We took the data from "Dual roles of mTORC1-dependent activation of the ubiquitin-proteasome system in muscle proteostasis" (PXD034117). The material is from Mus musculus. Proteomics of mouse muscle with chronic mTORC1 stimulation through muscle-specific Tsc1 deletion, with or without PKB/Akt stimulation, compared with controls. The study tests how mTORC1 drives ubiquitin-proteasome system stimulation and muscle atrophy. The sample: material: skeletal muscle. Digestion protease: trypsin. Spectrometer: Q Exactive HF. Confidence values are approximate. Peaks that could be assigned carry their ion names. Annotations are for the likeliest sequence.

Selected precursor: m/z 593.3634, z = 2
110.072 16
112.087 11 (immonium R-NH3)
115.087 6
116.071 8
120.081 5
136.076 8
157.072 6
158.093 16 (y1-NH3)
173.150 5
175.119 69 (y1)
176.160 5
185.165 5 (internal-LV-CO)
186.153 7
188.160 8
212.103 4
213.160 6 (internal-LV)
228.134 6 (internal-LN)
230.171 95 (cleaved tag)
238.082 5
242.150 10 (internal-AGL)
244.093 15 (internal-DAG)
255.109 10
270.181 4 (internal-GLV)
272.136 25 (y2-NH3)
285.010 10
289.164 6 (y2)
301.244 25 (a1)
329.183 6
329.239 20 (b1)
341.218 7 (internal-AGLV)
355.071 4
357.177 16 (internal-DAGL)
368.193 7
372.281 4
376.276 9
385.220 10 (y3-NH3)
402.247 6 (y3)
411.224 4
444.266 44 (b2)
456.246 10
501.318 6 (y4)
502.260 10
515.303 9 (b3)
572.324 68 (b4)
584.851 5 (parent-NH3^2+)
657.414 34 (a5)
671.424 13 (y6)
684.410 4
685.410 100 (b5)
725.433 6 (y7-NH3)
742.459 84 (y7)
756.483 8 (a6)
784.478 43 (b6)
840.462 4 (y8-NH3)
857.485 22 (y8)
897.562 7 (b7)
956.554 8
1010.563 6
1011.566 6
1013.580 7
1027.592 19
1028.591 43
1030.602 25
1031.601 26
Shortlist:
1. [+229.1629]-VDAGLVLNR - 99%
Modifications: a TMT 6/10/11-plex tag on the N-terminus | Molecular formula: C49[13C]4H93N14[15N]O15 | Calculated monoisotopic mass: 1184.7080 Da | Precursor mass error: +3.6 ppm | Cleavages seen: 8 of 8 | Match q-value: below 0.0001 | From protein: Serine hydrolase-like protein (Serhl, Q9EPB5) | Location: 197-205 | Organism: Mus musculus | Stretches of unproven order: none